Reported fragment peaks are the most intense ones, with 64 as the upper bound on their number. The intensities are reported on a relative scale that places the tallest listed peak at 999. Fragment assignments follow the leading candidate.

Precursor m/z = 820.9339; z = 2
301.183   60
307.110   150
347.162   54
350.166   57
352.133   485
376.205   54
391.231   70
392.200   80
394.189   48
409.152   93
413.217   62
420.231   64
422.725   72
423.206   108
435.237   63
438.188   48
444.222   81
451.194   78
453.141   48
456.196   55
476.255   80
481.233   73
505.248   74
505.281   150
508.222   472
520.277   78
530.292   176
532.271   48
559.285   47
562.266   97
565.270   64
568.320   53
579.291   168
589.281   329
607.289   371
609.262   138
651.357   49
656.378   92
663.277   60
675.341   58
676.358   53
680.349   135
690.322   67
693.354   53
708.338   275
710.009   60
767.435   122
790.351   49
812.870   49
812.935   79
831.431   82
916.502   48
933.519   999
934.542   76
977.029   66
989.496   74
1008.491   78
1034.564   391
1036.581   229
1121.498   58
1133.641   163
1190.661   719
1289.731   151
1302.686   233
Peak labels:
392.20: y3 +NMK
505.28: y4 +I
933.52: y8
1034.56: y9 +T
1133.64: y10 +V
1190.66: y11 +G
1289.73: y12 +V
352.13: b3 +GMY
451.19: b4 +V
508.22: b5 +G
607.29: b6 +V
708.34: b7 +T
916.50: y8-NH3
589.28: b6-H2O
690.32: b7-H2O
423.21: a4
579.29: a6
656.38: PALFIN internal
Proposed peptide: GMYVGVTPALFINMK - 0.99
Chemical formula: C76H121N17O19S2 | Precursor mass error: +4.0 ppm | Share of listed intensity explained: 58% | Bonds covered: 7 of 14 | Termini: one end was not made by the enzyme | Order taken from the database: G1-Y3, P8-F11, N13-K15

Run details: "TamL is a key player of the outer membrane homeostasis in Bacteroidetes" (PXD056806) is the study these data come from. In terms of species, the sample is from Flavobacterium johnsoniae. The sample: medium: CYE medium. Digestion enzyme: trypsin. Measurements were performed with timsTOF Pro as the instrument.